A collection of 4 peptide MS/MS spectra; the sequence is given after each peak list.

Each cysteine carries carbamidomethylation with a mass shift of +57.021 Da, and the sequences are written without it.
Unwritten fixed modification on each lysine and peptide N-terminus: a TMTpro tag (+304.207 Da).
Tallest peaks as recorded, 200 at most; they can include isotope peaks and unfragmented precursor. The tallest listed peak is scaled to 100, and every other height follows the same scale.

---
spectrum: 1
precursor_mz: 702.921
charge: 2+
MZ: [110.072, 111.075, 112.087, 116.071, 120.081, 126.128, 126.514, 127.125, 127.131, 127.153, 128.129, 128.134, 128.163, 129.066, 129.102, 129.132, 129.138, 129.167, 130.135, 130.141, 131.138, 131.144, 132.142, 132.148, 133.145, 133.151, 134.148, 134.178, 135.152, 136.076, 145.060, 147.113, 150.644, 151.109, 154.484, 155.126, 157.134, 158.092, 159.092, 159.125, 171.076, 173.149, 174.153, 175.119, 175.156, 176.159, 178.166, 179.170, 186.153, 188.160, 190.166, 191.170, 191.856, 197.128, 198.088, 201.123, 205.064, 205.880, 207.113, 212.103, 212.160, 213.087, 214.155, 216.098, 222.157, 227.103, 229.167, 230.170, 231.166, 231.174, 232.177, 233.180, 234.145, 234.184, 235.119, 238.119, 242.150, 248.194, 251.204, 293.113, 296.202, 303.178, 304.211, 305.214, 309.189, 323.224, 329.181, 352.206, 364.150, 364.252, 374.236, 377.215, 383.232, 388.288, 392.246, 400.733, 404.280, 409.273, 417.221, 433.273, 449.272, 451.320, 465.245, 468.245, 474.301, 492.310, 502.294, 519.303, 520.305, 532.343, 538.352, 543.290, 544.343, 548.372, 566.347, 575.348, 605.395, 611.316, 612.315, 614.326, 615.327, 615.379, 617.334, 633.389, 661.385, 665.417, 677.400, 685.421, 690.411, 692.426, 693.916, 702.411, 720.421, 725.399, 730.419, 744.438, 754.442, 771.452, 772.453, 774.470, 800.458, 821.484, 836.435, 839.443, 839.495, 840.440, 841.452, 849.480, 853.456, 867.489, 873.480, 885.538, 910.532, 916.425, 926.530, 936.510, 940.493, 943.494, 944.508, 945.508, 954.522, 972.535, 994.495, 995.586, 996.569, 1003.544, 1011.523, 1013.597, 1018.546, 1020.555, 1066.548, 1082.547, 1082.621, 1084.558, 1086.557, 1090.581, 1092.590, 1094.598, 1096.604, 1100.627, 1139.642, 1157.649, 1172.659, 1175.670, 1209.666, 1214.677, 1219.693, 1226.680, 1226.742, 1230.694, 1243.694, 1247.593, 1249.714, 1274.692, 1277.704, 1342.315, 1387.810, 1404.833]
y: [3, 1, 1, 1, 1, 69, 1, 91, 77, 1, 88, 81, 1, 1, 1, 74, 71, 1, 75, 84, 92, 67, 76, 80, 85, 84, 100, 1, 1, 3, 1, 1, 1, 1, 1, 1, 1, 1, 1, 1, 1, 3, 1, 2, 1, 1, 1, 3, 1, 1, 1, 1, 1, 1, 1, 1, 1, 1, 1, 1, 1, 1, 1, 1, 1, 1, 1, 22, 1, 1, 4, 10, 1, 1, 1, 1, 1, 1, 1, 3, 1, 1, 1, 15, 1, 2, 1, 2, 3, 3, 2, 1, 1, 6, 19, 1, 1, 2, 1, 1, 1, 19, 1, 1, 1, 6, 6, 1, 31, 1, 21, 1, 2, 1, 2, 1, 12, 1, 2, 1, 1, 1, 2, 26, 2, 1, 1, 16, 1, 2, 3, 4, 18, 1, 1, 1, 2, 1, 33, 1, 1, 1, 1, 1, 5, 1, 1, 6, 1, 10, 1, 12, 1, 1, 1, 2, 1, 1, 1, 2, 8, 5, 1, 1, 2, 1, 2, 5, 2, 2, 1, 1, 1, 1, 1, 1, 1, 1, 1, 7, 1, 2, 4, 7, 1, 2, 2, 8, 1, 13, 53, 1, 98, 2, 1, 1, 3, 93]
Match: SQISFSK (prob. 0.99)
Elemental formula: C51[13C]14H107N11[15N]4O18 | Explained intensity: 82% | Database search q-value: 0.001 | From protein: ATP-dependent RNA helicase (DDX1, A0A9F2KWI1)
Annotated peaks:
m/z 120.081: imm(F)
m/z 126.128: reporter
m/z 127.125: reporter
m/z 127.131: reporter
m/z 128.129: reporter
m/z 128.134: reporter
m/z 129.132: reporter
m/z 129.138: reporter
m/z 130.135: reporter
m/z 130.141: reporter
m/z 131.138: reporter
m/z 131.144: reporter
m/z 132.142: reporter
m/z 132.148: reporter
m/z 133.145: reporter
m/z 133.151: reporter
m/z 134.148: reporter
m/z 135.152: reporter
m/z 305.214: whole tag
m/z 329.181: int QIS
m/z 364.252: a1
m/z 392.246: b1
m/z 451.320: y1
m/z 492.310: a2
m/z 502.294: b2-H2O
m/z 520.305: b2
m/z 538.352: y2
m/z 605.395: a3
m/z 615.379: b3-H2O
m/z 633.389: b3
m/z 685.421: y3
m/z 692.426: a4
m/z 693.916: precursor-H2O^2
m/z 720.421: b4
m/z 754.442: y4-H2O
m/z 772.453: y4
m/z 839.495: a5
m/z 849.480: b5-H2O
m/z 867.489: b5
m/z 885.538: y5
m/z 926.530: a6
m/z 936.510: b6-H2O
m/z 954.522: b6
m/z 995.586: y6-H2O
m/z 996.569: y6-NH3
m/z 1013.597: y6
m/z 1404.833: precursor

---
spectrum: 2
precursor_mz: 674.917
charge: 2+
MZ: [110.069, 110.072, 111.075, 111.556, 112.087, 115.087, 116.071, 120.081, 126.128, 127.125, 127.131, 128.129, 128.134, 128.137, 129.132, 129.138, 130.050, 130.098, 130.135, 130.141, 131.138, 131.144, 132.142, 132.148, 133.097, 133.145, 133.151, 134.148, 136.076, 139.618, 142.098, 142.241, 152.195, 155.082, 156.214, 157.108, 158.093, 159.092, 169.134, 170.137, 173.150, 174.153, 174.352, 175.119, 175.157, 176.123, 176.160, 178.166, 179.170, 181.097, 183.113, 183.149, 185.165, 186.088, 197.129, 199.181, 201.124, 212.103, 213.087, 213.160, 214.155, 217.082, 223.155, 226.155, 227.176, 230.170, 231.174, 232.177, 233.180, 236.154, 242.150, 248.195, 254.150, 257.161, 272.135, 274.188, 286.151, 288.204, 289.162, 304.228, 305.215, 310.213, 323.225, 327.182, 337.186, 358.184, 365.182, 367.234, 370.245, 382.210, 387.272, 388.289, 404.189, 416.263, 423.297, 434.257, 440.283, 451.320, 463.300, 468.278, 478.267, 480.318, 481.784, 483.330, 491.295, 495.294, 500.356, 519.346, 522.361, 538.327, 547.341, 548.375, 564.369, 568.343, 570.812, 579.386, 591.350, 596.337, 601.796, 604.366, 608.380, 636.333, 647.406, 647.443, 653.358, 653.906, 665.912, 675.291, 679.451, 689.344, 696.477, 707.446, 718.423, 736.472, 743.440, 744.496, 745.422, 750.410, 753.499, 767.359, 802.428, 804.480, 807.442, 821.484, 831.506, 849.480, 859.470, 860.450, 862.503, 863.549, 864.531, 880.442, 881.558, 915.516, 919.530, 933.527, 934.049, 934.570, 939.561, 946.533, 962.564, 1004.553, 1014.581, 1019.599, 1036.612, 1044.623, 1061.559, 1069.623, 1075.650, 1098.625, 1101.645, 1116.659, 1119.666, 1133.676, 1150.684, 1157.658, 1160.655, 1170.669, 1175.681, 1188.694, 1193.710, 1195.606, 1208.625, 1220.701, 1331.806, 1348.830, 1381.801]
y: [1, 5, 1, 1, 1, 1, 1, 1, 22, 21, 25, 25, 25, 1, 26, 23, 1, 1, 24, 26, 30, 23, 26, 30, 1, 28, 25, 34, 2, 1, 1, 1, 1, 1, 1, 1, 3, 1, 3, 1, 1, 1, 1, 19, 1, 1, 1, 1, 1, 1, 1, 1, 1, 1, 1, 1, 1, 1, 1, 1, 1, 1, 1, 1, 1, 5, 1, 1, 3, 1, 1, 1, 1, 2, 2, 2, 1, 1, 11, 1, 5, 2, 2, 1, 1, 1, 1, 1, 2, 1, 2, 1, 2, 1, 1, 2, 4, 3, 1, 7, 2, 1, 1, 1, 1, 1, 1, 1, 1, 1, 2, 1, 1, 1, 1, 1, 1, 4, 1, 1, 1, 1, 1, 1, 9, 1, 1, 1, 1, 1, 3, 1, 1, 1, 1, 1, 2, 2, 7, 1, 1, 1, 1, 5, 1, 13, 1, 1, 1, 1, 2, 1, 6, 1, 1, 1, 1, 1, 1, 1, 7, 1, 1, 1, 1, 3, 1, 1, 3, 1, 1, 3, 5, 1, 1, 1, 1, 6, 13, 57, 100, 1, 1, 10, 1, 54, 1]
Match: YQGPVLLVR (prob. 0.99)
Elemental formula: C57[13C]7H106N14[15N]2O15 | Explained intensity: 67% | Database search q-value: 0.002 | From protein: Phosphatidylserine lipase ABHD16A (ABHD16A, A0A9F2R4Q2)
Annotated peaks:
m/z 112.087: imm(R-NH3)
m/z 126.128: reporter
m/z 127.125: reporter
m/z 127.131: reporter
m/z 128.129: reporter
m/z 128.134: reporter
m/z 128.137: reporter
m/z 129.132: reporter
m/z 129.138: reporter
m/z 130.135: reporter
m/z 130.141: reporter
m/z 131.138: reporter
m/z 131.144: reporter
m/z 132.142: reporter
m/z 132.148: reporter
m/z 133.145: reporter
m/z 133.151: reporter
m/z 134.148: reporter
m/z 136.076: imm(Y)
m/z 157.108: y1-H2O
m/z 158.093: y1-NH3
m/z 175.119: y1
m/z 176.123: y1+i
m/z 254.150: int GPV
m/z 257.161: y2-NH3
m/z 274.188: y2
m/z 305.215: whole tag
m/z 310.213: int PVL
m/z 367.234: int GPVL
m/z 370.245: y3-NH3
m/z 382.210: int QGPV
m/z 387.272: y3
m/z 423.297: int PVLL
m/z 440.283: a1
m/z 468.278: b1
m/z 483.330: y4-NH3
m/z 500.356: y4
m/z 522.361: int PVLLV
m/z 568.343: a2
m/z 596.337: b2
m/z 636.333: b3-NH3
m/z 653.358: b3
m/z 665.912: precursor-H2O^2
m/z 679.451: y6-NH3
m/z 696.477: y6
m/z 736.472: y7-NH3
m/z 750.410: b4
m/z 753.499: y7
m/z 821.484: a5
m/z 849.480: b5
m/z 864.531: y8-NH3
m/z 881.558: y8
m/z 934.570: a6
m/z 962.564: b6
m/z 1075.650: b7
m/z 1348.830: precursor

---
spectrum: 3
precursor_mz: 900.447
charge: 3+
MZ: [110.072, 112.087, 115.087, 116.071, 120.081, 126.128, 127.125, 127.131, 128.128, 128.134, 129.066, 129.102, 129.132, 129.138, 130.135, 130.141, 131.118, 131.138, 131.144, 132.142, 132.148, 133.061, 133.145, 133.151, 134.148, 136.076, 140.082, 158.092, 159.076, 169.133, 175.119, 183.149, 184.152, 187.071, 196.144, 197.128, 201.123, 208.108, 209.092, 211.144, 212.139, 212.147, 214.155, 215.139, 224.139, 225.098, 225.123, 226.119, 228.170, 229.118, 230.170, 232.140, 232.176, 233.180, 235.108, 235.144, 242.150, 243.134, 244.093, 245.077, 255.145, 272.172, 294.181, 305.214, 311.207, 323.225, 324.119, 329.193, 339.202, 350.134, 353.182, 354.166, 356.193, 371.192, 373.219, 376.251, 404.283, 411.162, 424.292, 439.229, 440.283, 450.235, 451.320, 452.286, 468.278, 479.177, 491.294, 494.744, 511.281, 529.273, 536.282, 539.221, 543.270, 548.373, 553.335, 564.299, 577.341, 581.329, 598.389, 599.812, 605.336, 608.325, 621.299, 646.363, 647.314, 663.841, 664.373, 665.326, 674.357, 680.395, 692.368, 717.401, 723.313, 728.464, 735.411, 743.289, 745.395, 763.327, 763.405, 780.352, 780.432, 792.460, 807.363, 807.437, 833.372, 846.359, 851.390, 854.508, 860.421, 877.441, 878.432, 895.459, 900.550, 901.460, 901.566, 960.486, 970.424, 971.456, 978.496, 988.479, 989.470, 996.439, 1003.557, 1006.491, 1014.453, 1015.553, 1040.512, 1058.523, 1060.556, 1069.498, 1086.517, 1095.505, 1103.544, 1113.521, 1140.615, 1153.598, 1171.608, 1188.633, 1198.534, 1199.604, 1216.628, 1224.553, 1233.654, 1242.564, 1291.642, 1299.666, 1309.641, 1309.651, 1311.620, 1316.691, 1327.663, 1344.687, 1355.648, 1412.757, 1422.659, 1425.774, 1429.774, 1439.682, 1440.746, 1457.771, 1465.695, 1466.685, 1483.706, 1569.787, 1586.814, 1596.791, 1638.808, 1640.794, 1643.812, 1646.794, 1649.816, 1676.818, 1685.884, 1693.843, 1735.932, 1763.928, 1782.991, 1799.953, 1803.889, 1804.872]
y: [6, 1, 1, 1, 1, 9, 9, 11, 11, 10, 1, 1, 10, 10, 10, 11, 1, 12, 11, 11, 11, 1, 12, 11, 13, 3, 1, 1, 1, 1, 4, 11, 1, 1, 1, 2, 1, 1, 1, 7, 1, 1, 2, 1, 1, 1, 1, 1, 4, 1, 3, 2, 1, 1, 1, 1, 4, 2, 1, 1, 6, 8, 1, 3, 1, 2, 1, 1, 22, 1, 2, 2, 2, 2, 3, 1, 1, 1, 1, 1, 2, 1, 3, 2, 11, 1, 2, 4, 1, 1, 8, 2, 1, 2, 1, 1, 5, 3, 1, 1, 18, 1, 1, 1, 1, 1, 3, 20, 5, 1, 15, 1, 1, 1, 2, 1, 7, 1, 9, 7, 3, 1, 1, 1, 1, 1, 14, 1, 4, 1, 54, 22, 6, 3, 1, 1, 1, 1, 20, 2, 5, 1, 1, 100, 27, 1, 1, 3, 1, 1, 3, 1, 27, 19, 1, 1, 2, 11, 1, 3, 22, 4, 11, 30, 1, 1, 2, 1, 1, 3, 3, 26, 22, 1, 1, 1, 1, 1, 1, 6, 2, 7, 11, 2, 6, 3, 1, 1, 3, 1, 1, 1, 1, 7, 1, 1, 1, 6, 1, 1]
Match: YHSADQPLQIEVYADEYTPR (prob. 0.99)
Elemental formula: C115[13C]7H180N28[15N]2O39 | Explained intensity: 86% | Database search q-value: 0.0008 | From protein: D-amino-acid oxidase (DAO, A0A9F2WI20)
Annotated peaks:
m/z 110.072: imm(H)
m/z 112.087: imm(R-NH3)
m/z 126.128: reporter
m/z 127.125: reporter
m/z 127.131: reporter
m/z 128.128: reporter
m/z 128.134: reporter
m/z 129.132: reporter
m/z 129.138: reporter
m/z 130.135: reporter
m/z 130.141: reporter
m/z 131.138: reporter
m/z 131.144: reporter
m/z 132.142: reporter
m/z 132.148: reporter
m/z 133.145: reporter
m/z 133.151: reporter
m/z 134.148: reporter
m/z 136.076: imm(Y)
m/z 158.092: y1-NH3
m/z 159.076: int SA
m/z 175.119: y1
m/z 183.149: int PL-CO
m/z 184.152: int PL-CO+i
m/z 187.071: int AD
m/z 201.123: int EV-CO
m/z 211.144: int PL
m/z 212.147: int PL+i
m/z 214.155: int LQ-CO
m/z 215.139: int IE-CO
m/z 225.098: int HS
m/z 225.123: int IE-H2O
m/z 226.119: int QP
m/z 229.118: int EV
m/z 235.108: int YA
m/z 242.150: int LQ
m/z 243.134: int IE
m/z 244.093: int DQ
m/z 245.077: int DE
m/z 255.145: y2-NH3
m/z 272.172: y2
m/z 305.214: whole tag
m/z 339.202: int QPL
m/z 350.134: int YAD
m/z 353.182: int QIE-H2O
m/z 356.193: y3-NH3
m/z 371.192: int QIE
m/z 373.219: y3
m/z 411.162: int HSAD
m/z 440.283: a1
m/z 452.286: int PLQI
m/z 468.278: b1
m/z 479.177: int YADE
m/z 494.744: b6-H2O^2
m/z 536.282: y4
m/z 543.270: b7-H2O^2
m/z 577.341: a2
m/z 581.329: int PLQIE
m/z 599.812: b8-H2O^2
m/z 605.336: b2
m/z 647.314: y5-H2O
m/z 663.841: b9-H2O^2
m/z 664.373: a3
m/z 665.326: y5
m/z 674.357: b3-H2O
m/z 680.395: int PLQIEV
m/z 692.368: b3
m/z 735.411: a4
m/z 745.395: b4-H2O
m/z 763.327: y6-NH3
m/z 763.405: b4
m/z 780.352: y6
m/z 833.372: y7-H2O
m/z 851.390: y7
m/z 860.421: b5-H2O
m/z 878.432: b5
m/z 960.486: b14^2
m/z 978.496: a6
m/z 988.479: b6-H2O
m/z 989.470: b6-NH3
m/z 996.439: y8-H2O
m/z 1006.491: b6
m/z 1014.453: y8
m/z 1086.517: b7-NH3
m/z 1095.505: y9-H2O
m/z 1103.544: b7
m/z 1113.521: y9
m/z 1188.633: a8
m/z 1199.604: b8-NH3
m/z 1216.628: b8
m/z 1224.553: y10-H2O
m/z 1242.564: y10
m/z 1316.691: a9
m/z 1327.663: b9-NH3
m/z 1344.687: b9
m/z 1355.648: y11
m/z 1429.774: a10
m/z 1440.746: b10-NH3
m/z 1457.771: b10
m/z 1465.695: y12-H2O
m/z 1466.685: y12-NH3
m/z 1483.706: y12
m/z 1569.787: b11-NH3
m/z 1586.814: b11
m/z 1596.791: y13
m/z 1676.818: y14-NH3
m/z 1685.884: b12
m/z 1693.843: y14
m/z 1803.889: y15-H2O
m/z 1804.872: y15-H2O+i

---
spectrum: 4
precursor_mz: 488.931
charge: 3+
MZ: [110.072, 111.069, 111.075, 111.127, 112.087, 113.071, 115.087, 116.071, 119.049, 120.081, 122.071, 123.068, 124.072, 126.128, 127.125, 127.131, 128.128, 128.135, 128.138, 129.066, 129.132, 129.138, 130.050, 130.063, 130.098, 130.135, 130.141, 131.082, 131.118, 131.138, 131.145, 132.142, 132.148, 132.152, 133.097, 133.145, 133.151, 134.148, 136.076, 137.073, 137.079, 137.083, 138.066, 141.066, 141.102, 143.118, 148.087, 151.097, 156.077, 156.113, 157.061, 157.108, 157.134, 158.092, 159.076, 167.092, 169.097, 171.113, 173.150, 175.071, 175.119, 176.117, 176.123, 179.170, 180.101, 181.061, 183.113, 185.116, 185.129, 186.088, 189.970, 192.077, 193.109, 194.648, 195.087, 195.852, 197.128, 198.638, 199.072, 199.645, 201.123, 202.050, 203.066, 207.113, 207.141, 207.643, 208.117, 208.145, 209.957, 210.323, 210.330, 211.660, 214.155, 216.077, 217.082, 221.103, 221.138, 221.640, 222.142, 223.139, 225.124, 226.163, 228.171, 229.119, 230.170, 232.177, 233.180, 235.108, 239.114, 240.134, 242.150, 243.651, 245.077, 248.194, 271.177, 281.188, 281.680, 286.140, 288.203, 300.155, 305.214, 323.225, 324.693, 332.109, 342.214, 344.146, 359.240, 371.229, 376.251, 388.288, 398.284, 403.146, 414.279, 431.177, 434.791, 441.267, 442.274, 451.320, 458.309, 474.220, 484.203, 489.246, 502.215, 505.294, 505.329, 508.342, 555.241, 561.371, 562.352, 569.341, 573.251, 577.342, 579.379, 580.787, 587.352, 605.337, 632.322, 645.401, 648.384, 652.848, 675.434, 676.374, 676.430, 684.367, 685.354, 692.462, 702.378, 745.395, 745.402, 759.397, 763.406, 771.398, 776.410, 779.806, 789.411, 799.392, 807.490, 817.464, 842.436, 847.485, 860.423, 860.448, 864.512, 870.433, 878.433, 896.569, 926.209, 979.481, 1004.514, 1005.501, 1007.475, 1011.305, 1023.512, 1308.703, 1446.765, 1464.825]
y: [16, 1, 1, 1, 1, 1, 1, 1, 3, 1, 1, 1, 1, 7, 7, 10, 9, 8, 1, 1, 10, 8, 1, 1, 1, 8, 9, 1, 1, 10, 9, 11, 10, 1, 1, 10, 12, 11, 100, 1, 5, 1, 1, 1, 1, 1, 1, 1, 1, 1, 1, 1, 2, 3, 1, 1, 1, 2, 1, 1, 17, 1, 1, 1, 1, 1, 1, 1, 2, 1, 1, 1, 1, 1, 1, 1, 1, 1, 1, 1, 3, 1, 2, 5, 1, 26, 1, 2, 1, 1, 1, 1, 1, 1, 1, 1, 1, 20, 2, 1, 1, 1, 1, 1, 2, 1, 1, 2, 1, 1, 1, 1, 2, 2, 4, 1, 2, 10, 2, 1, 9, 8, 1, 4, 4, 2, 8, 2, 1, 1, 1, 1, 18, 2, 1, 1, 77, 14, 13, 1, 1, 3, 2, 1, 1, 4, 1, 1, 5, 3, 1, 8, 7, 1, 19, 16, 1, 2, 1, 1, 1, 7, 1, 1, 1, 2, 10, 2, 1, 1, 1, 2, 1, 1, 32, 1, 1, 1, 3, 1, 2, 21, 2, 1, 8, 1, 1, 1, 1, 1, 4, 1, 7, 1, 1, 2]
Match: HYASDEVAIR (prob. 0.99)
Elemental formula: C58[13C]7H102N16[15N]2O20 | Explained intensity: 80% | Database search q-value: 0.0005 | From protein: Spectrin alpha chain, non-erythrocytic 1 (SPTAN1, A0A9F2WB58)
Annotated peaks:
m/z 110.072: imm(H)
m/z 111.075: imm(H)+i
m/z 112.087: imm(R-NH3)
m/z 126.128: reporter
m/z 127.125: reporter
m/z 127.131: reporter
m/z 128.128: reporter
m/z 128.135: reporter
m/z 128.138: reporter
m/z 129.132: reporter
m/z 129.138: reporter
m/z 130.135: reporter
m/z 130.141: reporter
m/z 131.082: int AS-CO
m/z 131.138: reporter
m/z 131.145: reporter
m/z 132.142: reporter
m/z 132.148: reporter
m/z 132.152: reporter
m/z 133.145: reporter
m/z 133.151: reporter
m/z 134.148: reporter
m/z 136.076: imm(Y)
m/z 137.079: imm(Y)+i
m/z 141.066: int AS-H2O
m/z 143.118: int VA-CO
m/z 157.108: y1-H2O
m/z 157.134: int AI-CO
m/z 158.092: y1-NH3
m/z 159.076: int AS
m/z 171.113: int VA
m/z 175.071: int SD-CO
m/z 175.119: y1
m/z 176.123: y1+i
m/z 185.129: int AI
m/z 201.123: int EV-CO
m/z 203.066: int SD
m/z 207.113: int YA-CO
m/z 208.117: int YA-CO+i
m/z 217.082: int DE-CO
m/z 221.640: b1^2
m/z 222.142: b1^2+i
m/z 229.119: int EV
m/z 235.108: int YA
m/z 245.077: int DE
m/z 271.177: y2-NH3
m/z 288.203: y2
m/z 300.155: int EVA
m/z 305.214: whole tag
m/z 332.109: int SDE
m/z 342.214: y3-NH3
m/z 344.146: int DEV
m/z 359.240: y3
m/z 403.146: int ASDE
m/z 414.279: a1
m/z 431.177: int SDEV
m/z 442.274: b1
m/z 458.309: y4
m/z 569.341: y5-H2O
m/z 577.342: a2
m/z 587.352: y5
m/z 605.337: b2
m/z 648.384: a3
m/z 676.374: b3
m/z 684.367: y6-H2O
m/z 685.354: y6-NH3
m/z 702.378: y6
m/z 745.395: b4-H2O
m/z 763.406: b4
m/z 771.398: y7-H2O
m/z 789.411: y7
m/z 842.436: y8-H2O
m/z 860.423: b5-H2O
m/z 860.448: y8
m/z 878.433: b5
m/z 979.481: a6
m/z 1005.501: y9-H2O
m/z 1007.475: b6
m/z 1023.512: y9

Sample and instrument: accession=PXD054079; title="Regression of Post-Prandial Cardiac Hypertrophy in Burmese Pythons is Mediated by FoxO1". Origin (species): Python bivittatus. Cleaved with trypsin. The spectra were recorded on Q Exactive HF-X. Fragment m/z values are singly charged equivalents where a charge could be assigned, and as recorded otherwise.